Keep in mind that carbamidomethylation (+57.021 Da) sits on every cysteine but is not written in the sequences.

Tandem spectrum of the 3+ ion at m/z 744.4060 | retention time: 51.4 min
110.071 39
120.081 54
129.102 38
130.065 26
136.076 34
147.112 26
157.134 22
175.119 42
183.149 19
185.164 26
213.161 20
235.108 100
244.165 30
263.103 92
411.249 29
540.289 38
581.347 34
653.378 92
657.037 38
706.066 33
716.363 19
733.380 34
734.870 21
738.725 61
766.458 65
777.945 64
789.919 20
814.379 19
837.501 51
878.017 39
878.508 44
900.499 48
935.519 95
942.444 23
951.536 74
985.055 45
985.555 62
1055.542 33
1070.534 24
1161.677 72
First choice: N(deam)FVDSLHQKPINAIIEHVR (98%)
Precursor error: +4.6 ppm; Intensity explained: 77%; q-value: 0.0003; Neutral mass: 2230.196 Da; Order taken from the database: S5-L6, P10-I11, H17-V18
Labelled peaks: imm(H) = 110.071, imm(F) = 120.081, y1 = 175.119, a2 = 235.108, b2 = 263.103, y3 = 411.249, y4 = 540.289, y10^2 = 581.347, y5 = 653.378, y17^3 = 657.037, y18^3 = 706.066, b13^2 = 733.380, prec-17^3 = 738.725, y6 = 766.458, y13^2 = 777.945, b14^2 = 789.919, b7 = 814.379, y7 = 837.501, y15^2 = 878.017, y16^2 = 935.519, b8 = 942.444, y8 = 951.536, y17^2 = 985.055, y17^2 iso1 = 985.555, b9 = 1070.534, y10 = 1161.677

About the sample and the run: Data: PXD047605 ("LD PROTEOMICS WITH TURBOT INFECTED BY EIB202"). In terms of species, the sample is from Scophthalmus maximus. Sample details: material: liver lipid droplets; time: 48 hours post-injection; treatment: PBS injection (control). The proteins had been digested by trypsin. Measured on Q Exactive HF (HCD).